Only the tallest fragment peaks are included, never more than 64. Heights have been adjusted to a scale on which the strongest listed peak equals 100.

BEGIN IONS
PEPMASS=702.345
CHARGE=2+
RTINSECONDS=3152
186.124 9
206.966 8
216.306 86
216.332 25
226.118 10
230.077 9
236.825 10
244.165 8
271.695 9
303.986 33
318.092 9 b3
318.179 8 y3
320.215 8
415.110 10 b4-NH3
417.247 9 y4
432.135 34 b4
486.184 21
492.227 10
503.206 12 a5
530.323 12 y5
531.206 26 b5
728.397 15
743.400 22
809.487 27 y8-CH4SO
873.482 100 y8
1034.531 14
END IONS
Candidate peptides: {"DSDNVPM(+15.99)VLVGNK": "99%"}
Modifications: oxidation on M7 | Molecular formula: C58H98N16O22S | Calculated mass: 1402.6762 Da | Bond coverage: 6 of 12 | Taxon: Danio rerio | Observed mass: 1402.675 Da | Residues the ladder does not order: D1-D3, P6-V8, G11-K13

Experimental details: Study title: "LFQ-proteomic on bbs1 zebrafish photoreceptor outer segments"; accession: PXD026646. Sample origin: Danio rerio. Sample details: material: photoreceptor outer segments (retina); genotype: bbs1 knockout; time: adult, 5 months; extract: sucrose gradient enriched outer segments. The enzyme used for digestion was trypsin. Mass spectrometer: Q Exactive HF. Fragmentation method: HCD.